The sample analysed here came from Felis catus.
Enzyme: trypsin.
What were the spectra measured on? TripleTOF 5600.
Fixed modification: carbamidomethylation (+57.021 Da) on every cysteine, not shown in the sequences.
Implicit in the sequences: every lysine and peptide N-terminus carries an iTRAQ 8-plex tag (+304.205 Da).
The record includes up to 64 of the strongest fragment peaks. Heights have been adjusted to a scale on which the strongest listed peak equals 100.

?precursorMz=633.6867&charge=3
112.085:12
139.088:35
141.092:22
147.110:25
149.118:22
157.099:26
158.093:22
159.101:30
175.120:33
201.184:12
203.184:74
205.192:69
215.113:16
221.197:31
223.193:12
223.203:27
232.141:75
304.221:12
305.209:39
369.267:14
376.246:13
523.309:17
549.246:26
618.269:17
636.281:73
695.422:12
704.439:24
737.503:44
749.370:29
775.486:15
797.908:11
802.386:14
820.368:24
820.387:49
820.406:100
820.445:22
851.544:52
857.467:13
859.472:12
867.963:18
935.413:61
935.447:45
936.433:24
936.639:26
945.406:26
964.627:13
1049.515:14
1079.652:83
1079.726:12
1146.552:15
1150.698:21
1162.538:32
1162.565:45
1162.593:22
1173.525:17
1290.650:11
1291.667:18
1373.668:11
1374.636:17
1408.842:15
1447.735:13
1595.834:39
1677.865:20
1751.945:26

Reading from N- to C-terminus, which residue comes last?
Arginine (R)

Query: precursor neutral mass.
1898.038 Da, the result of (m/z minus 1.00728) times 3.

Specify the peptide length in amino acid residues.
Length: 12 residues.

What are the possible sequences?
KNIDALSGMEGR [99%]

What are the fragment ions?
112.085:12 [?]
139.088:35 [?]
141.092:22 [?]
147.110:25 [?]
149.118:22 [?]
157.099:26 [?]
158.093:22 [y1-NH3]
159.101:30 [?]
175.120:33 [y1]
201.184:12 [?]
203.184:74 [?]
205.192:69 [?]
215.113:16 [y2-NH3]
221.197:31 [?]
223.193:12 [?]
223.203:27 [?]
232.141:75 [y2]
304.221:12 [?]
305.209:39 [?]
369.267:14 [b1++]
376.246:13 [?]
523.309:17 [?]
549.246:26 [y5]
618.269:17 [y6-H2O]
636.281:73 [y6]
695.422:12 [b8-H2O++]
704.439:24 [?]
737.503:44 [b1]
749.370:29 [y7]
775.486:15 [?]
797.908:11 [?]
802.386:14 [y8-H2O]
820.368:24 [?]
820.387:49 [?]
820.406:100 [y8]
820.445:22 [?]
851.544:52 [b2]
857.467:13 [?]
859.472:12 [?]
867.963:18 [?]
935.413:61 [y9]
935.447:45 [?]
936.433:24 [?]
936.639:26 [a3]
945.406:26 [?]
964.627:13 [b3]
1049.515:14 [?]
1079.652:83 [b4]
1079.726:12 [?]
1146.552:15 [?]
1150.698:21 [b5]
1162.538:32 [?]
1162.565:45 [y11]
1162.593:22 [?]
1173.525:17 [?]
1290.650:11 [?]
1291.667:18 [?]
1373.668:11 [?]
1374.636:17 [?]
1408.842:15 [?]
1447.735:13 [?]
1595.834:39 [?]
1677.865:20 [?]
1751.945:26 [?]

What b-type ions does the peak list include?
b1, b2, b3, b4 and b5.